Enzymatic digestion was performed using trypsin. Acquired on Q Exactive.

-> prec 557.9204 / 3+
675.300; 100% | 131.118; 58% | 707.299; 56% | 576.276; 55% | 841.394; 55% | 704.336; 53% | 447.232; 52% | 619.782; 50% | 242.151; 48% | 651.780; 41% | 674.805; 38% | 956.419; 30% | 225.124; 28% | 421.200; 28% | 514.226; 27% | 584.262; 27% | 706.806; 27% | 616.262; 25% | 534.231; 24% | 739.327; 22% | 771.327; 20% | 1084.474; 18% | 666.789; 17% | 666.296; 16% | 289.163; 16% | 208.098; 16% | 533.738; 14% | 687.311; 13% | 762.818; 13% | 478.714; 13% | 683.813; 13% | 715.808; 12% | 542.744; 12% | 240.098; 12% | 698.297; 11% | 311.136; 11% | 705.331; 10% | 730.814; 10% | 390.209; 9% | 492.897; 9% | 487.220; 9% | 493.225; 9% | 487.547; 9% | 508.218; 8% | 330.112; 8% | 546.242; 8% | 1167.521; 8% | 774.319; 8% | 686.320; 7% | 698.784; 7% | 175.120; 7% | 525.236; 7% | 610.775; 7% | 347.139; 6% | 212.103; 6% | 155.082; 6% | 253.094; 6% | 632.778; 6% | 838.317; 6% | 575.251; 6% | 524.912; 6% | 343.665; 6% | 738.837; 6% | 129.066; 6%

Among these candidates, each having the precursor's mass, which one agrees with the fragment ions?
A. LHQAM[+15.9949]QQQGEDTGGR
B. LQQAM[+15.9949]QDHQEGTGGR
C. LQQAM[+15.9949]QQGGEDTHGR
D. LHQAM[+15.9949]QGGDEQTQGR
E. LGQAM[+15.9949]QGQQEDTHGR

B, i.e. LQQAM[+15.9949]QDHQEGTGGR.

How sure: 99%
Ions assigned: {"175.12": "y1", "225.12": "b2-NH3", "242.15": "b2", "253.09": "DH internal", "289.16": "y3", "343.67": "y7-H2O++", "347.14": "QAM[+15.9949] internal", "390.21": "y4", "421.20": "y8++", "447.23": "y5", "478.71": "y9++", "533.74": "y10-H2O++", "534.23": "y10-NH3++", "542.74": "y10++", "576.28": "y6", "584.26": "y11-CH4SO++", "616.26": "y11++", "619.78": "y12-CH4SO++", "632.78": "b11-H2O++", "651.78": "y12++", "683.81": "y13-CH4SO++", "686.32": "y7-H2O", "687.31": "y7-NH3", "704.34": "y7", "706.81": "y13-H2O++", "707.30": "y13-NH3++", "715.81": "y13++", "771.33": "y14-NH3++", "841.39": "y8", "956.42": "y9", "1084.47": "y10", "1167.52": "y11-CH4SO"}